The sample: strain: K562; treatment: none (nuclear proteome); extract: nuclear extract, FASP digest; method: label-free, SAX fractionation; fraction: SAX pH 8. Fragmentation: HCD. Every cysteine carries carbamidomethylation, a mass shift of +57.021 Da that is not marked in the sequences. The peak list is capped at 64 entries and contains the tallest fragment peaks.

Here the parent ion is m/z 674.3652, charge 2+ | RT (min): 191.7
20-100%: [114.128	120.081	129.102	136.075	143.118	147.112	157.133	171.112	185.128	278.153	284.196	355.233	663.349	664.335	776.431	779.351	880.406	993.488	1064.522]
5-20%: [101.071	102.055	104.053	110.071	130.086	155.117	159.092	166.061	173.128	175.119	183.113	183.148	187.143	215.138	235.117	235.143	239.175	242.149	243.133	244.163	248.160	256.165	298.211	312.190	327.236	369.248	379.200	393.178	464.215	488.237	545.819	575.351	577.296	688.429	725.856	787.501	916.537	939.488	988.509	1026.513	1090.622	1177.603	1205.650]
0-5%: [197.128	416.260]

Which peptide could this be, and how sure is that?
AVLALTDSLADMK
ID confidence: 0.99

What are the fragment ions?
104.053 [imm(M)]; 129.102 [y1-H2O]; 130.086 [y1-NH3]; 143.118 [a2]; 147.112 [y1]; 157.133 [int. LA-CO]; 171.112 [b2]; 185.128 [int. LA]; 187.143 [int. LT-CO]; 197.128 [int. LT-H2O]; 215.138 [int. LT]; 278.153 [y2]; 284.196 [b3]; 298.211 [int. LAL]; 327.236 [a4]; 355.233 [b4]; 393.178 [y3]; 464.215 [y4]; 488.237 [y9-H2O^2]; 577.296 [y5]; 664.335 [y6]; 779.351 [y7]; 880.406 [y8]; 993.488 [y9]; 1064.522 [y10]; 1177.603 [y11]
Probably mixed in: GDFSYIGNLMTK (2+), giving 248.160 [y2]; 379.200 [y3]; 663.349 [y6]; 776.431 [y7]; 939.488 [y8]